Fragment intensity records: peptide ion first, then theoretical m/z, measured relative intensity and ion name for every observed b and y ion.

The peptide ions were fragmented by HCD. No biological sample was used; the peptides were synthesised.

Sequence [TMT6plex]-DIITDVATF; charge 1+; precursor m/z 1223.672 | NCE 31
345.197;18 <b(1)>,458.281;29 <b(2)>,571.365;27 <b(3)>,672.413;11 <b(4)>,787.440;100 <b(5)>
886.508;34 <b(6)>,957.545;27 <b(7)>,1058.593;8 <b(8)>

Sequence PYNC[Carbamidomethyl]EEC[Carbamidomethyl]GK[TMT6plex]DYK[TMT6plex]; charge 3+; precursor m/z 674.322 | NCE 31
261.123;24 <b(2)>,375.166;15 <b(3)>,376.276;18 <y(1)>,506.316;6 <y(4) 2+>,534.826;18 <y(5) 2+>
539.339;21 <y(2)>,614.842;36 <y(6) 2+>,654.366;11 <y(3)>,679.363;34 <y(7) 2+>,743.884;20 <y(8) 2+>
823.900;42 <y(9) 2+>,880.921;100 <y(10) 2+>,962.453;45 <y(11) 2+>

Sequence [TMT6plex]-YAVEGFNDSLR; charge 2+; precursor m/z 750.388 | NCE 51
175.119;100 <y(1)>,288.203;10 <y(2)>,375.235;39 <y(3)>,393.234;90 <b(1)>,464.271;86 <b(2)>
490.262;3 <y(4)>,563.339;33 <b(3)>,604.305;1 <y(5)>,692.382;19 <b(4)>,749.403;17 <b(5)>
808.395;3 <y(7)>,896.472;1 <b(6)>

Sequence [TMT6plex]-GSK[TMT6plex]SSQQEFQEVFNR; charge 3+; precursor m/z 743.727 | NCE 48
175.119;100 <y(1)>,287.192;27 <b(1)>,289.162;20 <y(2)>,366.244;12 <b(3) 2+>,374.224;21 <b(2)>
409.760;17 <b(4) 2+>,436.230;19 <y(3)>,453.276;26 <b(5) 2+>,517.306;39 <b(6) 2+>,535.299;32 <y(4)>
581.335;38 <b(7) 2+>,645.856;40 <b(8) 2+>,664.341;8 <y(5)>,719.391;7 <b(9) 2+>,731.482;2 <b(3)>
783.420;6 <b(10) 2+>,792.400;6 <y(6)>,905.546;2 <b(5)>,939.468;8 <y(7)>,1033.604;3 <b(6)>
1068.511;4 <y(8)>,1161.663;2 <b(7)>

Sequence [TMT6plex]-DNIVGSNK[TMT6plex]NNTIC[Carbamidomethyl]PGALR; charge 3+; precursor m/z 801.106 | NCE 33
175.119;100 <y(1)>,786.429;100 <y(7)>,864.986;100 <b(12) 2+>,865.962;100 <y(14) 2+>

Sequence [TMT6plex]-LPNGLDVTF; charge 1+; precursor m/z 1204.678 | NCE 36
267.134;4 <y(2)>,343.254;100 <b(1)>,440.307;6 <b(2)>,554.350;15 <b(3)>,611.371;23 <b(4)>
724.456;11 <b(5)>,839.482;75 <b(6)>,862.430;6 <y(8)>,938.551;8 <b(7)>,1039.599;3 <b(8)>

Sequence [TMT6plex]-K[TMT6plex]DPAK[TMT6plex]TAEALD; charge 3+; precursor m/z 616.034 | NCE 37
247.129;3 <y(2)>,294.218;2 <b(1) 2+>,351.731;100 <b(2) 2+>,435.776;1 <b(4) 2+>,614.405;2 <b(5) 2+>
664.929;1 <b(6) 2+>,700.447;1 <b(7) 2+>,702.455;5 <b(2)>,764.969;8 <b(8) 2+>,800.487;4 <b(9) 2+>
870.545;1 <b(4)>,1144.641;8 <y(9)>

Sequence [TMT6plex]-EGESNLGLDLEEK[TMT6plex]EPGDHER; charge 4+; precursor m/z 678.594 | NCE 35
175.119;14 <y(1)>,304.162;2 <y(2)>,355.664;9 <y(6) 2+>,359.213;6 <b(1)>,416.234;6 <b(2)>
441.220;42 <y(3)>,545.277;26 <b(3)>,556.247;2 <y(4)>,598.815;11 <y(8) 2+>,599.306;6 <y(13) 3+>
613.269;4 <y(5)>,632.309;20 <b(4)>,663.336;16 <y(9) 2+>,710.322;37 <y(6)>,727.857;26 <y(10) 2+>
746.352;100 <b(5)>,784.399;30 <y(11) 2+>,839.364;6 <y(7)>,841.913;42 <y(12) 2+>,859.436;13 <b(6)>
898.455;14 <y(13) 2+>,916.457;37 <b(7)>,926.966;45 <y(14) 2+>,983.508;4 <y(15) 2+>,1001.523;3 <b(14) 2+>
1029.541;3 <b(8)>,1040.529;1 <y(16) 2+>,1144.568;12 <b(9)>

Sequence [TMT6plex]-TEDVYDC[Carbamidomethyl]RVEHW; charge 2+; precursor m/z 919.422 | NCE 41
331.218;23 <b(1)>,342.156;41 <y(2)>,460.260;23 <b(2)>,471.199;8 <y(3)>,570.267;6 <y(4)>
575.287;100 <b(3)>,634.793;13 <b(8) 2+>,674.356;33 <b(4)>,684.327;4 <b(9) 2+>,837.419;14 <b(5)>
886.399;48 <y(6)>,952.446;34 <b(6)>,1112.477;5 <b(7)>,1263.557;6 <y(9)>

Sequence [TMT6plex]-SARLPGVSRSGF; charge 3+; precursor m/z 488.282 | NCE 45
166.086;59 <y(1)>,223.108;21 <y(2)>,272.674;100 <b(3) 2+>,310.140;5 <y(3)>,317.202;40 <b(1)>
329.216;4 <b(4) 2+>,388.239;51 <b(2)>,403.711;9 <y(8) 2+>,406.253;28 <b(6) 2+>,455.787;12 <b(7) 2+>
466.241;4 <y(4)>,538.304;2 <y(10) 2+>,544.340;3 <b(3)>,553.273;18 <y(5)>,573.823;3 <y(11) 2+>
652.341;9 <y(6)>,709.363;43 <y(7)>,806.416;54 <y(8)>,811.499;2 <b(6)>,919.500;7 <y(9)>
997.599;2 <b(8)>